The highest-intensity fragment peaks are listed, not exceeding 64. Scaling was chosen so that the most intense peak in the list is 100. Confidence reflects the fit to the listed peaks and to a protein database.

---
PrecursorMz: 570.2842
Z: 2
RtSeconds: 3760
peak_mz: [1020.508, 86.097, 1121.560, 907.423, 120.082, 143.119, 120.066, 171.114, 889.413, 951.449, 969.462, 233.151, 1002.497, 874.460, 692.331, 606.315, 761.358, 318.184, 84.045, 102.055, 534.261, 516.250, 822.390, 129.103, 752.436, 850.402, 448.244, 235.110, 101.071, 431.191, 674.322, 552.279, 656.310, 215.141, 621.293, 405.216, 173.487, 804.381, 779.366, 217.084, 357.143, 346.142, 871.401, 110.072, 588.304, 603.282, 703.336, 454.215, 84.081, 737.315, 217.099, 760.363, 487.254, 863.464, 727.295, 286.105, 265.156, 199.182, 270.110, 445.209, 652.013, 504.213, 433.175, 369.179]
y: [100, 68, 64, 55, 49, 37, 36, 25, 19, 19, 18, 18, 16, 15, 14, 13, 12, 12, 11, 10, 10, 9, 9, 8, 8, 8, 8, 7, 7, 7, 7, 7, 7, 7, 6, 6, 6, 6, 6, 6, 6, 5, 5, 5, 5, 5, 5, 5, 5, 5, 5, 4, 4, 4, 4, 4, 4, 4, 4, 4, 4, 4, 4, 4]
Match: AVFSESASQLT, probability 0.99
PTMs: none; Chemical formula: C49H78N12O19; Theoretical neutral mass: 1138.5506 Da; Error: +2.8 ppm; Share of listed intensity explained: 74%; Source protein: Zinc finger MYM-type protein 1 (ZMYM1, Q5SVZ6); Location: 51-61
Peak identities: 120.066 -> y1; 233.151 -> y2; 448.244 -> y4; 606.315 -> y6; 822.390 -> y8; 969.462 -> y9; 171.114 -> b2; 318.184 -> b3; 405.216 -> b4; 534.261 -> b5; 621.293 -> b6; 692.331 -> b7; 779.366 -> b8; 907.423 -> b9; 1020.508 -> b10; 102.055 -> y1-H2O; 215.141 -> y2-H2O; 588.304 -> y6-H2O; 804.381 -> y8-H2O; 951.449 -> y9-H2O; 516.250 -> b5-H2O; 603.282 -> b6-H2O; 674.322 -> b7-H2O; 761.358 -> b8-H2O; 889.413 -> b9-H2O; 1002.497 -> b10-H2O; 143.119 -> a2; 217.084 -> int SE; 217.099 -> int FS-H2O; 235.110 -> int FS; 84.045 -> E-H2O immonium; 86.097 -> L/I immonium; 101.071 -> Q immonium; 120.082 -> F immonium

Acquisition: Material from Homo sapiens was analysed. Experimental condition: run type: fraction series; strain: SK-N-MC expressing HLA-A*02:01; material: cells; health: Ewing sarcoma; treatment: untreated; extract: HLA class I peptides (bb7.2 immunoprecipitation); fraction: 7. The spectra come from peptides that were not subjected to protease digestion. For these measurements the instrument was Orbitrap Fusion.